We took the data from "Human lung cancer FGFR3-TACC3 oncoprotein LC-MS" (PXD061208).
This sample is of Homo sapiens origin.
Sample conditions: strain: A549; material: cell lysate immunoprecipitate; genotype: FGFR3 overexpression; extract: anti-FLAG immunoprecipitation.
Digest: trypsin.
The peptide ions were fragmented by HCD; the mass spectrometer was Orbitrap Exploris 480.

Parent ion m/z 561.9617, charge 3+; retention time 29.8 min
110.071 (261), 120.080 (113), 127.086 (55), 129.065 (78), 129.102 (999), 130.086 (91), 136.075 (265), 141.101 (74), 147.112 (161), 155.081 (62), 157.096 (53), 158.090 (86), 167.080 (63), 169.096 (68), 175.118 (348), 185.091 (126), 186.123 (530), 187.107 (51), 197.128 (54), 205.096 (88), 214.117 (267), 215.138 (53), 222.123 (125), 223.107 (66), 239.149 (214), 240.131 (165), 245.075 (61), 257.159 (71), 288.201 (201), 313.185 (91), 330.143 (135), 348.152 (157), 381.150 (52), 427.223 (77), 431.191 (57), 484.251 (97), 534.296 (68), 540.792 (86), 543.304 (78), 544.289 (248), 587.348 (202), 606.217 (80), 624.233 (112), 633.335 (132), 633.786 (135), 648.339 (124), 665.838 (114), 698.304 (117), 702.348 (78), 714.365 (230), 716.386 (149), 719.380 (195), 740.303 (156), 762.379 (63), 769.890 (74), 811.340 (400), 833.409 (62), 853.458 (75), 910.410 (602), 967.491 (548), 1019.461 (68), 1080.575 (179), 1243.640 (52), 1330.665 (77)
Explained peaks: 175.12 = y1 +R; 288.20 = y2 +L; 587.35 = y5 +GLE; 716.39 = y6 +E; 853.46 = y7 +H; 427.22 = y7++; 967.49 = y9 +GG; 484.25 = y9++; 1080.58 = y10 +I; 540.79 = y10++; 1243.64 = y11 +Y; 1330.67 = y12 +S; 665.84 = y12++; 714.37 = y13++ +P; 257.16 = b2 +KQ; 158.09 = y1-NH3; 769.89 = y14-NH3++; 239.15 = b2-H2O; 240.13 = b2-NH3; 120.08 = b2-H2O++; 169.10 = b3-NH3++; 330.14 = int. PSY-H2O; 348.15 = int. PSY; 381.15 = int. GGHE; 110.07 = immonium H; 136.08 = immonium Y
Match: KQPSYIGGHEGLELR
Match probability: 99%
Other candidates: -
Modifications: none
Mass error: -6.4 ppm
Share of listed intensity explained: 41%
Bonds covered: 10 of 14
Measured neutral mass: 1682.863 Da